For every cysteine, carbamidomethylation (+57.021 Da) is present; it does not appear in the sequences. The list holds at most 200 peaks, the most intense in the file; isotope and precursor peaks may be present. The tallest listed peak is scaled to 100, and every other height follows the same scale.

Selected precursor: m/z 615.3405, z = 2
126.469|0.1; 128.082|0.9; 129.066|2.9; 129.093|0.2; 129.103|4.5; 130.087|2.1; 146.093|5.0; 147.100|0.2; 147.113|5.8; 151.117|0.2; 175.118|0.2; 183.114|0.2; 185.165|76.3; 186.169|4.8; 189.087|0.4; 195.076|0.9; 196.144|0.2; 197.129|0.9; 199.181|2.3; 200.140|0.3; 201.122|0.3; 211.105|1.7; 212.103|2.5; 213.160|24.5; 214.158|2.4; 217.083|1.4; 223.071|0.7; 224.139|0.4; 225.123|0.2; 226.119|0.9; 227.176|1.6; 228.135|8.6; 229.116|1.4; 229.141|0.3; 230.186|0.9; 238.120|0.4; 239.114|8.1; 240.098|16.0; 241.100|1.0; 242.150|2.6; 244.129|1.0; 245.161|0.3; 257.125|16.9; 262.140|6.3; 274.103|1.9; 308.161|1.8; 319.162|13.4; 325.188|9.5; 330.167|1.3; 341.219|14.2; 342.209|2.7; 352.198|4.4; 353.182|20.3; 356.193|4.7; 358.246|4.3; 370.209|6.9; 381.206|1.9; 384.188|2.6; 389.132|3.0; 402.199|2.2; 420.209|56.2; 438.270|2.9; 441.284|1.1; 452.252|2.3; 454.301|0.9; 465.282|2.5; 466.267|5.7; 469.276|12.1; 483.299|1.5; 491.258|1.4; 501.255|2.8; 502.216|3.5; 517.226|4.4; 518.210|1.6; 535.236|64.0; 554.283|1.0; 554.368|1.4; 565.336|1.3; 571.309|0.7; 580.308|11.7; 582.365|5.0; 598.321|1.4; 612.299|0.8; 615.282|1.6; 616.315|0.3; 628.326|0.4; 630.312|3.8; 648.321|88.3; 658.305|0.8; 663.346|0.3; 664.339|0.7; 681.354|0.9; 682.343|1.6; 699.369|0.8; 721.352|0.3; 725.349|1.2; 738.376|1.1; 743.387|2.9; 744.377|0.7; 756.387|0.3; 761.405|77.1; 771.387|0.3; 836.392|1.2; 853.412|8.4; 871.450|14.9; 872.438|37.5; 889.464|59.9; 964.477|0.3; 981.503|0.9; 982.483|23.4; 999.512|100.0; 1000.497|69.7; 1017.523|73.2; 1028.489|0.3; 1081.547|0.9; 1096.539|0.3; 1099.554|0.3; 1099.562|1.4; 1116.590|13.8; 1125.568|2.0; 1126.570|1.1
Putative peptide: LVQQIIDTGDK [0.99]
PTMs: none
Formula: C53H92N14O19
Intensity explained: 83%
Bonds covered: 10 of 10
From protein: Thymidylate synthase (LOC113508501, A0A7E5X405)
Location: 21-31
Protein's organism: Trichoplusia ni
Observed mass: 1228.666 Da
Order not shown by the fragments: none
Fragment ions:
y9-H2O	999.51
y6	648.32
y7	761.41
a2	185.17
y9	1017.52
y9-NH3	1000.50
y5	535.24
y8	889.46
y4	420.21
y8-NH3	872.44
b2	213.16
internal QQ	257.13
y8-H2O	871.45
b3	341.22
y10	1116.59
y3	319.16
b4	469.28
internal VQ	228.14
internal QQI	370.21
y2	262.14
y1	147.11
b5	582.37
a2 iso1	186.17
internal VQQ	356.19
y1-H2O	129.10
y5-H2O	517.23
y6-H2O	630.31
internal DTGD	389.13
internal QI	242.15
b4-NH3	452.25
internal II-CO	199.18
y4-H2O	402.20
y1-NH3	130.09
y7++	381.21
internal DTG	274.10
y5-NH3	518.21
internal II	227.18
y10-NH3	1099.56
a5	554.37
internal DT	217.08
internal IDT	330.17
b5-NH3	565.34
a4	441.28
y2-H2O	244.13
y7-NH3	744.38
internal DT-CO	189.09
internal VQ-CO	200.14

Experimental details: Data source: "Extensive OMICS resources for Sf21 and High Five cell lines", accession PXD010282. Species in the dataset: Spodoptera frugiperda and Trichoplusia ni. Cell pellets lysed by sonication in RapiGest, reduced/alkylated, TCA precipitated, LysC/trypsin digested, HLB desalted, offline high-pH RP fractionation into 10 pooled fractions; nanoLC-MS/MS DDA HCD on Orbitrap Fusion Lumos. Sample conditions: strain: High Five; material: cells; extract: tryptic peptides, high pH reversed-phase prefractionated; method: MaxQuant Andromeda peak list, HCD FTMS. The digestion used trypsin. Peaks come from MaxQuant's processed lists, in which most multiply charged fragments are given as 1+.